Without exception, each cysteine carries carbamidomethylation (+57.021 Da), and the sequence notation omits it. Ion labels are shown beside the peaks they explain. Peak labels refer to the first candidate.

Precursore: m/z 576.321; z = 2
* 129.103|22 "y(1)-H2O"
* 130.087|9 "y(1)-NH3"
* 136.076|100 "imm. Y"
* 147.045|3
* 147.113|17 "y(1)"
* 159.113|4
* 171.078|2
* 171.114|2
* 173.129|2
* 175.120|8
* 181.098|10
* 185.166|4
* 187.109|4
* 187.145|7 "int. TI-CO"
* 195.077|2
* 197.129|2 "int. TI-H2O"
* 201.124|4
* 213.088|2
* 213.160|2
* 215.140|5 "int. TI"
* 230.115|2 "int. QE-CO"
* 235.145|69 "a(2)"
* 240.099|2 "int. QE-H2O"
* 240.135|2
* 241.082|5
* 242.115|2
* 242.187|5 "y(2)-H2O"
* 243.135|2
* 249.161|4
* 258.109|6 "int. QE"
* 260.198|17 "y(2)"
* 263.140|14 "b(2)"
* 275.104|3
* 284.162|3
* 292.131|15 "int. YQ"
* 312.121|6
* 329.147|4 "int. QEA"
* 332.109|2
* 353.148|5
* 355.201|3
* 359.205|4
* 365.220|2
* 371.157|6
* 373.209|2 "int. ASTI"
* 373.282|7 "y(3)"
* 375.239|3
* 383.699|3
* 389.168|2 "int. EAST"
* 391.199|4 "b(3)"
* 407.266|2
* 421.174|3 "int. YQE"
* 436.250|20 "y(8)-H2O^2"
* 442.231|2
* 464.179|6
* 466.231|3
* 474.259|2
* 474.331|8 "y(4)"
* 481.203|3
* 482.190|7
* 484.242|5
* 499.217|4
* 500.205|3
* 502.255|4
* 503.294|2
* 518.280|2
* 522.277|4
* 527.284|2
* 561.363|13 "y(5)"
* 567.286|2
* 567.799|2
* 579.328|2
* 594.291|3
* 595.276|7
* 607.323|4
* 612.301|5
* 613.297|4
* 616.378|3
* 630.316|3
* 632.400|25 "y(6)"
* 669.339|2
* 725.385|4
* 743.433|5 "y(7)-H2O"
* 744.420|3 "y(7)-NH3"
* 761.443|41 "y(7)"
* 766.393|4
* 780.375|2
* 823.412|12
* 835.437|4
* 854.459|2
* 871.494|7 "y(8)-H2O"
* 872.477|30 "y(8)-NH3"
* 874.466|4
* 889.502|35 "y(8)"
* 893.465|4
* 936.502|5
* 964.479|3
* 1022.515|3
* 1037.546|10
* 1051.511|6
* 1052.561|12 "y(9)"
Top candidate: VYQEASTILK 0.99
PTMs: none; Share of listed intensity explained: 67%; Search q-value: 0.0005; Taxon: Homo sapiens; Measured neutral mass: 1150.627 Da; Order not fixed by the main ion series: none

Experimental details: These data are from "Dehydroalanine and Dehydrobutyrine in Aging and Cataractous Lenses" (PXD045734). The sample originates from Homo sapiens. Sample conditions: material: lens fiber cells; extract: urea-insoluble fraction; lens region: outer nucleus. Digested with trypsin. Run on Q Exactive, fragmented with HCD.